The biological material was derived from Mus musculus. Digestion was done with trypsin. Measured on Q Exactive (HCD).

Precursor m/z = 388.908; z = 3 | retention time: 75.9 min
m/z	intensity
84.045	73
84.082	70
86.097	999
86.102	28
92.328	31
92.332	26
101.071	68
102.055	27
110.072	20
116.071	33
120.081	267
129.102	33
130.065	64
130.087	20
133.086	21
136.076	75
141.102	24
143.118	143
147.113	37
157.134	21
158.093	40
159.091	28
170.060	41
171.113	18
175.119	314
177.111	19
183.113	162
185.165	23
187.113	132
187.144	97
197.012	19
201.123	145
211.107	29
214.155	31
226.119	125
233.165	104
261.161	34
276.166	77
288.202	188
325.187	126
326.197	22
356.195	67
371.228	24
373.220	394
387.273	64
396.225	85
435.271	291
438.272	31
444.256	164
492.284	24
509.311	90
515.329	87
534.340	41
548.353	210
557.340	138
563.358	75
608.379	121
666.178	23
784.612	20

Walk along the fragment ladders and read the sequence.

The neutral mass is 1163.702 Da for the 3+ precursor at m/z 388.908.

y series, C-terminal residue first, counted from water plus a proton (19.018):
y1 175.119: +156.101 = R
y2 276.166: +101.047 = T
y3 373.220: +97.054 = P
y4 444.256: +71.036 = A
y5 557.340: +113.084 = L/I
From the last y ion to the intact peptide (MH+): 607.37 = an unassigned stretch

b ions: N-terminus first, starting mass one proton (1.007):
b ion 396.225: +395.218 = an unassigned stretch
b ion 509.311: +113.086 = L/I
b ion 608.379: +99.068 = V

Partial sequence: <gap 395.218>LVLAPTR. Mass does not tell L from I, so L stands for either.

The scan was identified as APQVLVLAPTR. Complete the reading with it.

395.218 Da is APQV, whose residues add up to 395.217.
Peptide mass: 1163.703 Da (calculated).

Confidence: high, 99%
Fragment annotation:
Imm-Q-NH3 84.05
Imm-L/I 86.10
Imm-Q 101.07
a2+ 141.10
y1-NH3+ 158.09
y1+ 175.12
y3++ 187.11
PQ internal 226.12
y2+ 276.17
PQV internal 325.19
y3-NH3+ 356.20
y3+ 373.22
b4+ 396.23
PQVL internal 438.27
y4+ 444.26
b5-NH3+ 492.28
b5+ 509.31
y5+ 557.34
b6+ 608.38